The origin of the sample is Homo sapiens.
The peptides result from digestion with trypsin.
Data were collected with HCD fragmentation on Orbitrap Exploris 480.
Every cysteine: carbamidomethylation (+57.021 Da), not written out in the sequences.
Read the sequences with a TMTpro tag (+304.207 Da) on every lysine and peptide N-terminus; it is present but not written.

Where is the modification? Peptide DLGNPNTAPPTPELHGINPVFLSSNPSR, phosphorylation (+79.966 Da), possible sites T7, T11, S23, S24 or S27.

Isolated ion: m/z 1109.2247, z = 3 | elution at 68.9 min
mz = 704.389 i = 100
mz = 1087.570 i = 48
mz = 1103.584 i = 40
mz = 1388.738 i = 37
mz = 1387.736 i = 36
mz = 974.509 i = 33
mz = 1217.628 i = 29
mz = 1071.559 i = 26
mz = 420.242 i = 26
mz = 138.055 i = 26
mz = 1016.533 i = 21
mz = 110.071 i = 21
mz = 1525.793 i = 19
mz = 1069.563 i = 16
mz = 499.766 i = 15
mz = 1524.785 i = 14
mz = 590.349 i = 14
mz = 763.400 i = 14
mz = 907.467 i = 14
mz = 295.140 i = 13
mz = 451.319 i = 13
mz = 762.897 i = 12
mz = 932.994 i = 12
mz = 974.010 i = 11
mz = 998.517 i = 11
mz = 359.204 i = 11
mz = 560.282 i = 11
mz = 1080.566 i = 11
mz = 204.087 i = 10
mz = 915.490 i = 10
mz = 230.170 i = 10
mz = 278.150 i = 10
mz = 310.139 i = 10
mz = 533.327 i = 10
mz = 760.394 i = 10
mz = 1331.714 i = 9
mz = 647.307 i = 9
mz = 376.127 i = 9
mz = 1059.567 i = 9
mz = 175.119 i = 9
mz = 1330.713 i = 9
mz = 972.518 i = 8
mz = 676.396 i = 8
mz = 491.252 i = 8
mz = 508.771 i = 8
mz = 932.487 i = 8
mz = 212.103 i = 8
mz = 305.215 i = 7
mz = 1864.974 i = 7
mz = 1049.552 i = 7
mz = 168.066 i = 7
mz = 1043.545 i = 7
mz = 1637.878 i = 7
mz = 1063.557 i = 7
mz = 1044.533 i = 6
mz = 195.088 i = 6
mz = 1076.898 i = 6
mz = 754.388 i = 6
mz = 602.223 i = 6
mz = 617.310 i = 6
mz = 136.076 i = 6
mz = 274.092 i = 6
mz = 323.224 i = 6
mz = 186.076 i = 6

Judged by b7 at 1016.533 and b8 at 1087.570, the fit is to T11 and not to T7. Compatible with y10 at 1103.584, y11 at 1217.628 and y13 at 1387.736: T11. Not compatible: S23. The evidence from y10 at 1103.584, y11 at 1217.628 and y13 at 1387.736 fits T11 and not S24. Assigned site T11: DLGNPNTAPPT(ph)PELHGINPVFLSSNPSR.

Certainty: high, 99%
Fragment ions: imm. H 110.071, y1 175.119, internal HG 195.088, internal NP 212.103, intact tag 305.215, y3 359.204, internal PPT(ph) 376.127, b1 420.242, b2 533.327, y5 560.282, b3 590.349, internal PPT(ph)PE 602.223, y6 647.307, a4 676.396, b4 704.389, y14-NH3(2+) 754.388, y7 760.394, y14(2+) 762.897, y14(2+) M+1 763.400, y8 907.467, b6 915.490, y17(2+) 932.487, y17(2+) M+1 932.994, y18-H3PO4(2+) 974.010, b7-H2O 998.517, b7 1016.533, b8-H2O 1069.563, b8 1087.570, y10 1103.584, y11 1217.628, y12 1330.713, y12 M+1 1331.714, y13 1387.736, y13 M+1 1388.738, y14 1524.785, y14 M+1 1525.793, y15 1637.878